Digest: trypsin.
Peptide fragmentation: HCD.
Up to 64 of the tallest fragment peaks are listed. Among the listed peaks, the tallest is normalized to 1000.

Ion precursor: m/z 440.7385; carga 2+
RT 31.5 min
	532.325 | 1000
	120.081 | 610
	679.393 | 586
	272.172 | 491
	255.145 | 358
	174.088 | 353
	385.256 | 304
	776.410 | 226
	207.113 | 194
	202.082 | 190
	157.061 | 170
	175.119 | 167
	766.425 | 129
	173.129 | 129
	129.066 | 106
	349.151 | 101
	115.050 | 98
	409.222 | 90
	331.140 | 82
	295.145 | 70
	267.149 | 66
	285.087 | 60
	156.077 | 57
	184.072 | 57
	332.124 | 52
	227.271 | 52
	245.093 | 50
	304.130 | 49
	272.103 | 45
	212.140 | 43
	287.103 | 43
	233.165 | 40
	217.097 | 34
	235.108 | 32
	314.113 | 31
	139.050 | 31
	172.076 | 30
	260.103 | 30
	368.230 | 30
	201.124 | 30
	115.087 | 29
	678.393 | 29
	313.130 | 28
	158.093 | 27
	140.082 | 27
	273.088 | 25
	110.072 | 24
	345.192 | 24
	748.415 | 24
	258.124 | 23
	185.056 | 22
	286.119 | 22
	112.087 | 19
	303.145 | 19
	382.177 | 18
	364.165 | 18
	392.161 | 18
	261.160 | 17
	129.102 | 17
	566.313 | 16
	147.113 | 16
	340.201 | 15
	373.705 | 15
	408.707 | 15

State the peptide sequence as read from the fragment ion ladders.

With a charge of 2+, the precursor at m/z 440.7385 amounts to 879.462 Da as a neutral molecule.

The y series goes from the C-terminus, and its starting value is water plus a proton (19.018):
y1 175.119: +156.101 = R
y2 272.172: +97.053 = P
y3 385.256: +113.084 = L/I
y4 532.325: +147.069 = F
y5 679.393: +147.068 = F
y6 766.425: +87.032 = S
MH+ exceeds the last y ion by 114.04, corresponding to N

Take a proton (1.007) as the start and read the b series from the N-terminus:
b2 202.082: +201.075 = tentatively N + S, order unknown
b3 349.151: +147.069 = F

The match is the peptide NSFFIPR. Its calculated mass is 879.460 Da. The ladders do not distinguish L from I.

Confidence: confident
Fragment matches:
- y4, 532.325
- F immonium, 120.081
- y5, 679.393
- y2, 272.172
- y2-NH3, 255.145
- a2, 174.088
- y3, 385.256
- int(SF-CO), 207.113
- b2, 202.082
- y1, 175.119
- y6, 766.425
- b3, 349.151
- b3-H2O, 331.140
- int(FF), 295.145
- int(FF-CO), 267.149
- b2-H2O, 184.072
- b3-NH3, 332.124
- int(FI-CO), 233.165
- int(SF-H2O), 217.097
- int(SF), 235.108
- y3-NH3, 368.230
- y1-NH3, 158.093
- y6-H2O, 748.415
- b2-NH3, 185.056
- R-NH3 immonium, 112.087
- int(SFF), 382.177
- int(SFF-H2O), 364.165
- int(FI), 261.160
- y5++, 340.201